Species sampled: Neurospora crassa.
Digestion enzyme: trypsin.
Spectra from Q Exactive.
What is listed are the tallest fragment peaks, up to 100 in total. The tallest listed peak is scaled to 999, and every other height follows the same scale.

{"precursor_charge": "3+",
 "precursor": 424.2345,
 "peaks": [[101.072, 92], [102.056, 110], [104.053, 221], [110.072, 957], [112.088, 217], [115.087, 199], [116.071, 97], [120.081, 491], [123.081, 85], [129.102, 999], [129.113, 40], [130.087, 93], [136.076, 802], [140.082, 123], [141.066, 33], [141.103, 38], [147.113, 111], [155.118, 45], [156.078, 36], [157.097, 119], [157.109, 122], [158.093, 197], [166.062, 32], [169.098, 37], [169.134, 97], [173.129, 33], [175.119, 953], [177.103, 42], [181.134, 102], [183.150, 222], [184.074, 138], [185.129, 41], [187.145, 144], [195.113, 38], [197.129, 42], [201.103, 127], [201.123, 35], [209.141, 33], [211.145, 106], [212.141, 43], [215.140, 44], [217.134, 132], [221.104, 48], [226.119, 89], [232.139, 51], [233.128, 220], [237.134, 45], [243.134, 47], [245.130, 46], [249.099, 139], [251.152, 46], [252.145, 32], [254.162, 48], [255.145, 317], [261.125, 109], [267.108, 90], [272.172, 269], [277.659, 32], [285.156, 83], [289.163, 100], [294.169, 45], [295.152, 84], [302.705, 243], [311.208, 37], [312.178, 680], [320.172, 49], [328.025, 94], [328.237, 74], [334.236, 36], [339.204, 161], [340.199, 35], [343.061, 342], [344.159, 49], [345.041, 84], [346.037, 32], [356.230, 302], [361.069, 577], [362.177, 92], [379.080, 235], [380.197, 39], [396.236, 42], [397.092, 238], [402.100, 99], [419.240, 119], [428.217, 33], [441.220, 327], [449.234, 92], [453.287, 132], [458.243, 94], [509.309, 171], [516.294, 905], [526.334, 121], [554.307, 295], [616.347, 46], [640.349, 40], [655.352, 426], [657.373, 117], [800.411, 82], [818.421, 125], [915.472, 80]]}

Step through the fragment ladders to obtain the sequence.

Neutral mass 1269.682 Da (precursor m/z 424.2345, 3+).

Take water plus a proton (19.018) as the start and read the y series from the C-terminus:
y1 175.119: +156.101 = R
y2 312.178: +137.059 = H
y3 441.220: +129.042 = E
y4 554.307: +113.087 = L/I
y5 655.352: +101.045 = T
y6 818.421: +163.069 = Y
y7 915.472: +97.051 = P
What is left from the last y ion to MH+: 355.22 = an unresolved gap

b series (read from the N-terminus; start 1.007, a proton):
b? 356.230: +355.223 = an unresolved gap
b? 453.287: +97.057 = P
b? 616.347: +163.060 = Y

Together the steps give [355.223]PYTLEHR, with each open stretch written as its mass. Mass does not tell L from I, so L stands for either.

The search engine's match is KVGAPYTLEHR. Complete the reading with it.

355.223 = KVGA (calculated 355.222)
Total: 1269.683 Da calculated, 1269.682 Da from the precursor.

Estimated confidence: almost certain
Assigned peaks:
- y1, 175.119
- y2, 312.178
- y3, 441.220
- y4, 554.307
- y4(2+), 277.659
- y5, 655.352
- y6, 818.421
- y7, 915.472
- y7(2+), 458.243
- b4, 356.230
- b5, 453.287
- b6, 616.347
- y1-18, 157.109
- y1-17, 158.093
- y2-18, 294.169
- y2-17, 295.152
- y6-18, 800.411
- y7-18(2+), 449.234
- b2-17, 211.145
- b4-17, 339.204
- a4, 328.237
- internal GAP, 226.119
- internal LEH, 380.197
- immonium E, 102.056
- immonium H, 110.072
- immonium R-17, 112.088
- immonium R, 129.113
- immonium Y, 136.076